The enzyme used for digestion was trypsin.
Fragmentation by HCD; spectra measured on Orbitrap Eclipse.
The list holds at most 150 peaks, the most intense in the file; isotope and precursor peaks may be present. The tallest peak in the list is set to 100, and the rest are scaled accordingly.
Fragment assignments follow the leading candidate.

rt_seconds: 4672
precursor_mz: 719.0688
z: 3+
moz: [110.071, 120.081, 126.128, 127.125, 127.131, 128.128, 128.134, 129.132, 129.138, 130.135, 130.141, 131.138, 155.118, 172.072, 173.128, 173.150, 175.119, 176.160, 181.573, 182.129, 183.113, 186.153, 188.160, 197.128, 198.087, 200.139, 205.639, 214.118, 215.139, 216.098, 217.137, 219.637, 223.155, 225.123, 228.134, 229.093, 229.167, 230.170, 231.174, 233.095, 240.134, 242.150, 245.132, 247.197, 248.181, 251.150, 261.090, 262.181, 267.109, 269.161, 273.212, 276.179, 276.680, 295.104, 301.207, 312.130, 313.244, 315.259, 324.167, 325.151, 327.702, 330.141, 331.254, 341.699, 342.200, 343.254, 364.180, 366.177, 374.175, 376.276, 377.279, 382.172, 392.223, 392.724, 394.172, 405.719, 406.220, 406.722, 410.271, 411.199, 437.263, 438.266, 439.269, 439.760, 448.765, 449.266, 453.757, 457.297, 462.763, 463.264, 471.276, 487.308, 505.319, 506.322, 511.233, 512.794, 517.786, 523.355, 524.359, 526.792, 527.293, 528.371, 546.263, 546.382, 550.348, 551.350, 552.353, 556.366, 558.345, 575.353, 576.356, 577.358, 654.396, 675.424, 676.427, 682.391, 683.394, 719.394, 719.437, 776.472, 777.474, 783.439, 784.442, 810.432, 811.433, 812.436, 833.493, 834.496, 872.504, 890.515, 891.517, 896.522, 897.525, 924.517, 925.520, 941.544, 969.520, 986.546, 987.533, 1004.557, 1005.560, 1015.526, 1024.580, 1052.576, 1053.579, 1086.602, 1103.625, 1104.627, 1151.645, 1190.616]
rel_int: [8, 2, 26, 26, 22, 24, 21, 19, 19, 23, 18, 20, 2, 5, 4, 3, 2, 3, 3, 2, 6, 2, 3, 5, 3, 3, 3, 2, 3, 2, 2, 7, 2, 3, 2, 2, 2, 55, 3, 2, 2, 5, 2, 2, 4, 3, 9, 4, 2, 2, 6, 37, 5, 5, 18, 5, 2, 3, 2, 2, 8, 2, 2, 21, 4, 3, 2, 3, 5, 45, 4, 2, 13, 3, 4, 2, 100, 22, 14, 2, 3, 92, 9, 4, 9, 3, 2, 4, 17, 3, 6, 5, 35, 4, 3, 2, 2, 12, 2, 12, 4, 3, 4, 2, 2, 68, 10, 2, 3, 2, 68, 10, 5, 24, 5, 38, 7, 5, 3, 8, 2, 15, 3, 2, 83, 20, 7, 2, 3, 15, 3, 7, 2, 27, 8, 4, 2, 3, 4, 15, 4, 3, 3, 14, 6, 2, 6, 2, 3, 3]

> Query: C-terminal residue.
K, that is, lysine.

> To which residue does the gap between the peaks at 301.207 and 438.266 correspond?
The difference is 137.059, which corresponds to histidine (H), residue mass 137.059.

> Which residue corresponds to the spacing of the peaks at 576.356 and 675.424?
The interval measures 99.068 and matches valine (V), residue mass 99.068.

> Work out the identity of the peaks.
110.071 immonium H, 126.128 reporter, 127.125 reporter, 127.131 reporter, 128.128 reporter, 128.134 reporter, 129.132 reporter, 129.138 reporter, 130.135 reporter, 130.141 reporter, 131.138 reporter, 172.072 internal-NG, 198.087 internal-GGT-H2O, 200.139 internal-QV-CO, 214.118 internal-VN, 216.098 internal-GGT, 217.137 internal-LM-CO, 219.637 b2 2+, 223.155 internal-HL-CO, 228.134 internal-QV, 229.093 internal-NGG, 230.170 cleaved tag, 231.174 cleaved tag 13C, 233.095 internal-ME-CO, 242.150 internal-IQ, 245.132 internal-LM, 251.150 internal-HL, 261.090 internal-ME, 273.212 a1, 276.179 b3 2+, 276.680 b3 2+ 13C, 301.207 b1, 330.141 internal-NGGT, 341.699 b4 2+, 342.200 b4 2+ 13C, 374.175 internal-LME, 376.276 y1, 377.279 y1 13C, 406.220 b5 2+, 406.722 b5 2+ 13C, 410.271 a2, 438.266 b2, 439.269 b2 13C, 453.757 b6-H2O 2+, 462.763 b6 2+, 463.264 b6 2+ 13C, 487.308 y2-H2O, 505.319 y2, 506.322 y2 13C, 511.233 internal-HLME, 517.786 b7-H2O 2+, 523.355 a3, 524.359 a3 13C, 526.792 b7 2+, 527.293 b7 2+ 13C, 551.350 b3, 552.353 b3 13C, 558.345 y3-H2O, 576.356 y3, 577.358 y3 13C, 654.396 a4, 675.424 y4, 676.427 y4 13C, 682.391 b4, 683.394 b4 13C, 776.472 y5, 777.474 y5 13C, 783.439 a5, 784.442 a5 13C, 811.433 b5, 812.436 b5 13C, 833.493 y6, 834.496 y6 13C, 872.504 y7-H2O, 890.515 y7, 891.517 y7 13C, 896.522 a6, 897.525 a6 13C, 924.517 b6, 925.520 b6 13C, 986.546 y8-H2O, 987.533 y8-NH3, 1004.557 y8, 1005.560 y8 13C, 1024.580 a7, 1052.576 b7, 1053.579 b7 13C, 1086.602 y9-NH3, 1103.625 y9, 1104.627 y9 13C, 1151.645 b8

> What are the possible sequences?
[TMT6plex]-AHLMEIQVNGGTVAEK[TMT6plex]
Reliability: very strong
Other possibilities: none

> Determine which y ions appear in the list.
y1, y2, y3, y4, y5, y6, y7, y8 and y9.

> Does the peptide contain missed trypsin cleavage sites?
Count: 0.

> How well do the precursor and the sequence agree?
The computed m/z is 719.0697; the error is therefore -1.3 ppm.

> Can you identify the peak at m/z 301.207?
The m/z 301.207 peak is b1, meaning the first residue (A), charge 1+.